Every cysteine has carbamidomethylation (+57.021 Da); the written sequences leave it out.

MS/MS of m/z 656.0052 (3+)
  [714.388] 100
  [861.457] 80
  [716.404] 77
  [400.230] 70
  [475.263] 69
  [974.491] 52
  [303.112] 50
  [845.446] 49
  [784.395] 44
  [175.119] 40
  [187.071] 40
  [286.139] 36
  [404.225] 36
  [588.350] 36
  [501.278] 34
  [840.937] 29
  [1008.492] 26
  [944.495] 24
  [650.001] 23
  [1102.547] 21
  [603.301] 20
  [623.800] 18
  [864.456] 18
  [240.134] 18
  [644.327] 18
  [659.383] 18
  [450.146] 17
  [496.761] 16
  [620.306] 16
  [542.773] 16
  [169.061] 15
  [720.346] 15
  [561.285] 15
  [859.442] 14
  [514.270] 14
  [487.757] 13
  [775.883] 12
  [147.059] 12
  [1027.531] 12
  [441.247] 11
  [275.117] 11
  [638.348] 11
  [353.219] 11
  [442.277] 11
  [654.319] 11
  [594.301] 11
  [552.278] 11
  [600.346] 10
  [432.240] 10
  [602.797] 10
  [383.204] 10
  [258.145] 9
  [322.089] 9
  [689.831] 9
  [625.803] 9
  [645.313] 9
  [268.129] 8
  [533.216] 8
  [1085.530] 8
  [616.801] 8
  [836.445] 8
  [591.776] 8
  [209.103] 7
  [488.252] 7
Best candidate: EGVIKEAHQEEGAIAGATR (prob. 0.99)
Modifications: none
Formula: C82H136N26O30
Calculated monoisotopic mass: 1964.9916 Da
Matched intensity: 54%
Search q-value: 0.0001
Order taken from the database: E1-G2, E6-A7, G16-T18
Ions assigned:
  [714.388] 100 ?
  [861.457] 80 ?
  [716.404] 77 y8
  [400.230] 70 ?
  [475.263] 69 y5
  [974.491] 52 y10
  [303.112] 50 ?
  [845.446] 49 y9
  [784.395] 44 y15^2+
  [175.119] 40 y1
  [187.071] 40 b2
  [286.139] 36 b3
  [404.225] 36 y4
  [588.350] 36 y6
  [501.278] 34 ?
  [840.937] 29 y16^2+
  [1008.492] 26 ?
  [944.495] 24 ?
  [650.001] 23 parent-18^3+
  [1102.547] 21 y11
  [603.301] 20 ?
  [623.800] 18 ?
  [864.456] 18 b8
  [240.134] 18 ?
  [644.327] 18 ?
  [659.383] 18 y7
  [450.146] 17 ?
  [496.761] 16 b9^2+
  [620.306] 16 y12^2+
  [542.773] 16 y11-18^2+
  [169.061] 15 b2-18
  [720.346] 15 y14^2+
  [561.285] 15 b10^2+
  [859.442] 14 ?
  [514.270] 14 ?
  [487.757] 13 ?
  [775.883] 12 y15-17^2+
  [147.059] 12 ?
  [1027.531] 12 ?
  [441.247] 11 ?
  [275.117] 11 ?
  [638.348] 11 b6-18
  [353.219] 11 ?
  [442.277] 11 ?
  [654.319] 11 b12^2+
  [594.301] 11 ?
  [552.278] 11 b10-18^2+
  [600.346] 10 ?
  [432.240] 10 ?
  [602.797] 10 ?
  [383.204] 10 ?
  [258.145] 9 a3
  [322.089] 9 ?
  [689.831] 9 b13^2+
  [625.803] 9 b11^2+
  [645.313] 9 b12-18^2+
  [268.129] 8 b3-18
  [533.216] 8 ?
  [1085.530] 8 y11-17
  [616.801] 8 b11-18^2+
  [836.445] 8 ?
  [591.776] 8 ?
  [209.103] 7 internal-AH
  [488.252] 7 b9-17^2+

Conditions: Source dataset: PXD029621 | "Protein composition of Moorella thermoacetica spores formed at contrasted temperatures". The sample derives from Moorella thermoacetica ATCC 39073. Conditions of this sample: strain: ATCC 39073; material: spores; treatment: sporulation at 55 °C; medium: meat liver agar; extract: total spore protein extract. The peptides result from digestion with trypsin. Run on Exactive Plus, fragmented with HCD.